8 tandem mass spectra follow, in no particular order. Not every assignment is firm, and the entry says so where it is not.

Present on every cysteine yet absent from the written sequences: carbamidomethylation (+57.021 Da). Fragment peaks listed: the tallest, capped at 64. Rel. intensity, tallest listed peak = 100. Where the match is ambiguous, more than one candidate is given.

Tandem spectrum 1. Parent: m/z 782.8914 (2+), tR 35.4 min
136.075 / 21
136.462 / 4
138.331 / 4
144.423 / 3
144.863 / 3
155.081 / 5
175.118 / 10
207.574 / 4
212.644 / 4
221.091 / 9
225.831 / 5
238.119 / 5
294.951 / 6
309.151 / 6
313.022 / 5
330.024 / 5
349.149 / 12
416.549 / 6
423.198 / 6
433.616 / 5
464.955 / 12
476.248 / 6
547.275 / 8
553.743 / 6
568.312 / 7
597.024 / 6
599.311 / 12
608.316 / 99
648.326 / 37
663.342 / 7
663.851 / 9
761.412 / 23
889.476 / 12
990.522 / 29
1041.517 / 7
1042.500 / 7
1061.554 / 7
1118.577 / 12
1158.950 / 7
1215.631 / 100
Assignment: YGQPGATQITASVDR at M+1
How sure: 0.90
Assignments: imm. Y (136.08) | int. PG (155.08) | y1 (175.12) | b2 (221.09) | b3 (349.15) | y4 (476.25) | y5 (547.28) | y12-H2O(2+) (599.31) | y12(2+) (608.32) | y6 (648.33) | y13-H2O(2+) (663.34) | y7 (761.41) | y8 (889.48) | y9 (990.52) | y10 (1061.55) | y11 (1118.58) | y12 (1215.63)

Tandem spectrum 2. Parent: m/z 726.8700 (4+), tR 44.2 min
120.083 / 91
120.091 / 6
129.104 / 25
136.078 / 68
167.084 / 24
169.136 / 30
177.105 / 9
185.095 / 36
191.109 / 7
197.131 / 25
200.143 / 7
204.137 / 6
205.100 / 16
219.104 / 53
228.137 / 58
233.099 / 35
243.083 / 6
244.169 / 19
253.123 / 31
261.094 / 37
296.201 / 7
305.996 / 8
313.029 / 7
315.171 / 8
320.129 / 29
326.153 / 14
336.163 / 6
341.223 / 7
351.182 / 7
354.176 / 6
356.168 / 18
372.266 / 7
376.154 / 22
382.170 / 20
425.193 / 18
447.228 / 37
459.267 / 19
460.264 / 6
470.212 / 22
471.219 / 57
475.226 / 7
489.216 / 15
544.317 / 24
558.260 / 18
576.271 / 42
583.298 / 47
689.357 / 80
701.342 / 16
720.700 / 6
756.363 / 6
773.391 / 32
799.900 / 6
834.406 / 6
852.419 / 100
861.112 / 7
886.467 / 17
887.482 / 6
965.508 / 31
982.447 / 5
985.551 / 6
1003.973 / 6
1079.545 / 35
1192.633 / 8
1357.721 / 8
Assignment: [Carbamyl]-IENQLLWQIDREMLNLYIENEGK
How sure: 0.90
Assignments: a1 (129.10) | imm. Y (136.08) | y2 (204.14) | y3-H2O (315.17) | int. LNL (341.22) | y4 (447.23) | y5-H2O (558.26) | y5 (576.27) | y6 (689.36) | y7-H2O (834.41) | y7 (852.42) | y8 (965.51) | y9 (1079.55) | y10 (1192.63)

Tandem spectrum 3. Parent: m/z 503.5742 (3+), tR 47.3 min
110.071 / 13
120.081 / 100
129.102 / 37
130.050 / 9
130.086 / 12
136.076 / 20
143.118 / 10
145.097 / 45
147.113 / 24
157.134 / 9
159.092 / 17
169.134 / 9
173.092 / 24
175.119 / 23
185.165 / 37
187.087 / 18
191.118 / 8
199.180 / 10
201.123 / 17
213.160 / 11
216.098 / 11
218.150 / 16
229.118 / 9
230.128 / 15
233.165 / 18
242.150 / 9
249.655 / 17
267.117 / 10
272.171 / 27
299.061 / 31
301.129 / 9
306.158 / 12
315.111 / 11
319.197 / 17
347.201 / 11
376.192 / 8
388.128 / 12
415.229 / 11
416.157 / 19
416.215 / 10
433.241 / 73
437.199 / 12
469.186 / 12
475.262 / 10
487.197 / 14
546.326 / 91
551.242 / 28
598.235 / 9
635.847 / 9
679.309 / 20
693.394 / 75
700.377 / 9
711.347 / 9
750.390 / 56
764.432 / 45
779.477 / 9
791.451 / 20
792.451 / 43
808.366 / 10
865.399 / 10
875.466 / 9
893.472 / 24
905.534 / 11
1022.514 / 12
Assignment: [Acetyl]-ACNVEEAFINTAK
How sure: 0.99
Assignments: imm. F (120.08) | y1-H2O (129.10) | y1-NH3 (130.09) | int. TA-CO (145.10) | y1 (147.11) | int. TA (173.09) | y2-NH3 (201.12) | int. NT (216.10) | y2 (218.15) | int. VE (229.12) | y3 (319.20) | y6(2+) (347.20) | b3 (388.13) | y4-H2O (415.23) | y4-NH3 (416.22) | y4 (433.24) | b4-H2O (469.19) | b4 (487.20) | y5 (546.33) | b5-H2O (598.24) | y6 (693.39) | y7 (764.43) | y8-H2O (875.47) | y8 (893.47) | y9 (1022.51)

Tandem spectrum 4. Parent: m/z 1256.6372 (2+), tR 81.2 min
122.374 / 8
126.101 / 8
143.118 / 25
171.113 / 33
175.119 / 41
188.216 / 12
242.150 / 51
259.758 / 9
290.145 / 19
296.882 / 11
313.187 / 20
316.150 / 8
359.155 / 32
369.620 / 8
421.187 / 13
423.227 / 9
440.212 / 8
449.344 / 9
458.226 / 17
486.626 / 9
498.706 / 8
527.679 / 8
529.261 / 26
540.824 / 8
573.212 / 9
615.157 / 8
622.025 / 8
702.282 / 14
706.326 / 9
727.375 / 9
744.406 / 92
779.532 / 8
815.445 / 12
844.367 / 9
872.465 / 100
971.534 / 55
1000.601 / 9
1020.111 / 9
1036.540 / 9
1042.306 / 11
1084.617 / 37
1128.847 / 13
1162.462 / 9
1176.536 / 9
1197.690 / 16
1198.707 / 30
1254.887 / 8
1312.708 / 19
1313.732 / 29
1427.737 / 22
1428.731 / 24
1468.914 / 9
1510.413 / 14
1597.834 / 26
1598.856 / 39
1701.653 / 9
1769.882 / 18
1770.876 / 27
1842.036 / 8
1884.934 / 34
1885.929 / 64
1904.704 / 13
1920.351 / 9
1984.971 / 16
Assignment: AVAATDVN[Deamidated]GDGLDDLLVGAPLLMDR
How sure: 0.99
Assignments: a2 (143.12) | b2 (171.11) | y1 (175.12) | b3 (242.15) | y2 (290.15) | b4 (313.19) | int. TDV (316.15) | int. AATD (359.16) | y3 (421.19) | b6 (529.26) | y6-NH3 (727.38) | y6 (744.41) | y7 (815.45) | y8 (872.47) | y9 (971.53) | y10 (1084.62) | y11 (1197.69) | y18 (1884.93) | y18 iso1 (1885.93)

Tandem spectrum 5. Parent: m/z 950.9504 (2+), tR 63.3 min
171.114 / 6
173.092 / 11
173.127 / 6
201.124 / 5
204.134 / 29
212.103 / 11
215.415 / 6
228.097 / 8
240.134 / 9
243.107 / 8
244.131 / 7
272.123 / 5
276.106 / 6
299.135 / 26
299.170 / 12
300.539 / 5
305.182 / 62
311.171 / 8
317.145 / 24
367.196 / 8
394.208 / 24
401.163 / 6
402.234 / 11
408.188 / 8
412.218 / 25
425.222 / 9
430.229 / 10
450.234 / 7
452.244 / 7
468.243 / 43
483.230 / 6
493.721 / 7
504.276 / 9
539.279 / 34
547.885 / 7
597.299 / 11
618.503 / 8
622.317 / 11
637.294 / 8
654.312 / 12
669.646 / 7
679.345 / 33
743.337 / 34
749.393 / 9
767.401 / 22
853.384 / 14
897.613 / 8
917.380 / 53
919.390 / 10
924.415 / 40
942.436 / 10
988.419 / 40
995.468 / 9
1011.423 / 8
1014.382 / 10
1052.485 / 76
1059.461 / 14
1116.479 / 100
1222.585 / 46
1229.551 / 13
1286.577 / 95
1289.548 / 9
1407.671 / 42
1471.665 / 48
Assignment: ATGSLGQGLGTACGMAYTGK
How sure: 0.95
Assignments: int. LG (171.11) | b2 (173.09) | int. SL-CO (173.13) | int. SL (201.12) | y2 (204.13) | b3-H2O (212.10) | int. GQG (243.11) | b4-H2O (299.14) | int. LGQ (299.17) | y3 (305.18) | b4 (317.15) | a5 (402.23) | b5-H2O (412.22) | b5 (430.23) | y4-H2O (450.23) | y4 (468.24) | y5 (539.28) | b7-H2O (597.30) | b9-H2O (767.40) | precursor-NH3(2+) (942.44) | y10 (1059.46) | y11 (1116.48) | y13 (1286.58) | y15 (1471.67)

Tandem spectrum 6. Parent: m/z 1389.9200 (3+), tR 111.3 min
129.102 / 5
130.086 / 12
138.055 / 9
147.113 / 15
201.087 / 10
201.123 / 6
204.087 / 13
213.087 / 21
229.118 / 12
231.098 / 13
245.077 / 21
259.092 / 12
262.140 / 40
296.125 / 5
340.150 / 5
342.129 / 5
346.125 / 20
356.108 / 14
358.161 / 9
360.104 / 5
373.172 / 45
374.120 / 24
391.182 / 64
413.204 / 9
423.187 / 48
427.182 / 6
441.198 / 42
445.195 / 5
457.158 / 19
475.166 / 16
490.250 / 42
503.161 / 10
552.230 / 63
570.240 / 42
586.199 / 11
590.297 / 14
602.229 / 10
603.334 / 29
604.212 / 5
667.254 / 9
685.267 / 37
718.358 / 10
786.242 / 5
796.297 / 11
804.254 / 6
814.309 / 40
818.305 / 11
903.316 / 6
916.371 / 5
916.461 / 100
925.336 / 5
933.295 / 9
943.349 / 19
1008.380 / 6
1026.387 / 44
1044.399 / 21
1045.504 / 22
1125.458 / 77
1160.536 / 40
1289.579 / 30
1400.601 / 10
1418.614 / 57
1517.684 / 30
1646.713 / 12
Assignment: QDLTEDEETVEDSIIEDEDDEAEVEEDEPTDLVEDK at M+1
How sure: 0.60
Lower-ranked matches: Q[Deamidated]DLTEDEETVEDSIIEDEDDEAEVEEDEPTDLVEDK - 0.30
A deamidated peptide is hard to tell from a heavier isotope of the unmodified one.
Assignments (top candidate): y1-H2O (129.10) | y1-NH3 (130.09) | y1 (147.11) | int. EA (201.09) | int. TV (201.12) | int. TE-H2O (213.09) | int. DL (229.12) | int. TE (231.10) | int. ED (245.08) | int. EE (259.09) | y2 (262.14) | b3-NH3 (340.15) | int. DEP (342.13) | int. TED (346.13) | int. EDE-H2O (356.11) | int. IED (358.16) | int. DED (360.10) | y3-H2O (373.17) | int. EDE (374.12) | y3 (391.18) | b4-NH3 (441.20) | int. TVED (445.20) | int. TEDE (475.17) | y4 (490.25) | int. EDEE (503.16) | b5-NH3 (570.24) | y5 (603.33) | b6-NH3 (685.27) | y6 (718.36) | b7-NH3 (814.31) | y8 (916.46) | b8-NH3 (943.35) | b9-NH3 (1044.40) | y9 (1045.50) | y10 (1160.54) | y11 (1289.58) | y12-H2O (1400.60) | y12 (1418.61) | y13 (1517.68) | y14 (1646.71)

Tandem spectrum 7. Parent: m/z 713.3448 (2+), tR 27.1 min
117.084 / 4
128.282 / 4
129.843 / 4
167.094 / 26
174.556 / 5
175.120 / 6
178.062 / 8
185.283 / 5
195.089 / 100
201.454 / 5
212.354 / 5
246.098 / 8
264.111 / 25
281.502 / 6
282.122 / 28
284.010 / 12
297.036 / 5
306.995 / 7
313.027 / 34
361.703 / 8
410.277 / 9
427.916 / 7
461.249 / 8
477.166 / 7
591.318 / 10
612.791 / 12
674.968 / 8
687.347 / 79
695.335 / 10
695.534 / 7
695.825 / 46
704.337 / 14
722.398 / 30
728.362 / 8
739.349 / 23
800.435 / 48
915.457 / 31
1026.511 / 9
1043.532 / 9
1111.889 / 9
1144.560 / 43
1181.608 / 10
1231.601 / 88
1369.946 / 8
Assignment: GHSTQDLPETNAR
How sure: 0.99
Assignments: a2 (167.09) | y1 (175.12) | b2 (195.09) | b3-H2O (264.11) | b3 (282.12) | y4 (461.25) | y6 (687.35) | precursor-H2O(2+) (704.34) | b7 (739.35) | y7 (800.44) | y8 (915.46) | y9-NH3 (1026.51) | y9 (1043.53) | y10 (1144.56) | y11 (1231.60)

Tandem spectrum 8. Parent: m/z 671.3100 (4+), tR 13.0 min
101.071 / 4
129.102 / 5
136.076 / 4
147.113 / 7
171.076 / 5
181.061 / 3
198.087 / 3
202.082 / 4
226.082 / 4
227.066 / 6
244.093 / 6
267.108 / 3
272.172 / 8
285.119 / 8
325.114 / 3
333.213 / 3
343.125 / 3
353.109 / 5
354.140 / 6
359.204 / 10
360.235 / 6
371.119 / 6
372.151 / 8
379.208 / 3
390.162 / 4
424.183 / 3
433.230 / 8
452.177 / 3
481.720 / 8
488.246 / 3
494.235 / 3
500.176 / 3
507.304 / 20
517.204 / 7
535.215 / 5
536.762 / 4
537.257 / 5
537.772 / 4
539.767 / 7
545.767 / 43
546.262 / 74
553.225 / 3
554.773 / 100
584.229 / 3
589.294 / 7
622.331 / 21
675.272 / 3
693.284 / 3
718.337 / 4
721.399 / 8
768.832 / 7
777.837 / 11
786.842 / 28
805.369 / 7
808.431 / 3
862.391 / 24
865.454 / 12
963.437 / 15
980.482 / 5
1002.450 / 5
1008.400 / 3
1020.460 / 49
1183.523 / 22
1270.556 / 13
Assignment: ERPGGNEITRGGSTSYGTGSETESPR
How sure: 0.90
Assignments: imm. Y (136.08) | int. GGS (202.08) | y2 (272.17) | y3 (359.20) | y4 (488.25) | y5 (589.29) | y6 (718.34) | y16-H2O(2+) (777.84) | y16(2+) (786.84) | y7 (805.37) | y8 (862.39) | y9 (963.44) | y10-H2O (1002.45) | y10 (1020.46) | y11 (1183.52) | y12 (1270.56)

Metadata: Biological source: Homo sapiens. Fragment ions were generated by HCD.